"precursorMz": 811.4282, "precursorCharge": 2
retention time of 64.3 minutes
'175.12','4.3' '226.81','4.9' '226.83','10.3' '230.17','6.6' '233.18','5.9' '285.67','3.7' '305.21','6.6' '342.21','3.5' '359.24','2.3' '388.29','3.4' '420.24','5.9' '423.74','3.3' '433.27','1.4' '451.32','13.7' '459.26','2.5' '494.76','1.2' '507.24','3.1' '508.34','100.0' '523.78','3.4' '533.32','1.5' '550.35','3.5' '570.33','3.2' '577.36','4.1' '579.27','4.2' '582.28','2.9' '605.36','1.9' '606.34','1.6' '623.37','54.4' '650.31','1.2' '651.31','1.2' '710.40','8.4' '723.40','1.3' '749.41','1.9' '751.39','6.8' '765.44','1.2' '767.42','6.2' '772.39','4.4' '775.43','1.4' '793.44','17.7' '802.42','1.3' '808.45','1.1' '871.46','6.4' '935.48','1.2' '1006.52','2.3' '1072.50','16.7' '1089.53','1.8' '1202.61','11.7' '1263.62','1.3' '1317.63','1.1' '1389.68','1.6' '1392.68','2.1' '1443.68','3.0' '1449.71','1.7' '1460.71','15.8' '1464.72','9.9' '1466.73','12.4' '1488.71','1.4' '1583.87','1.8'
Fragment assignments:
| m/z | ion |
|---|---|
| 175.12 | y1 |
| 359.24 | y3 |
| 871.46 | y8 |
| 1089.53 | y9 |
| 1202.61 | y10 |
| 420.24 | b1 |
| 533.32 | b2 |
| 751.39 | b3 |
| 935.48 | b5 |
| 1006.52 | b6 |
| 1263.62 | b8 |
| 342.21 | y3-NH3 |
| 1072.50 | y9-NH3 |
| 723.40 | a3 |
| 802.42 | precursor-H2O++ |
| 305.21 | whole tag |
Candidate peptides:
1. (tmtpro)-DIW(diox)PSAQEIAR - 90%
PTMs: a TMTpro tag on the N-terminus and dioxidation on W3; Formula: C65[13C]7H113N17[15N]2O23; Monoisotopic mass: 1620.8432 Da; Precursor mass error: -0.8 ppm; Matched intensity: 18%; Cleavages seen: 7 of 10; Observed mass: 1620.842 Da

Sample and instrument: Proteins were digested with trypsin. Acquisition was done on Orbitrap Fusion Lumos.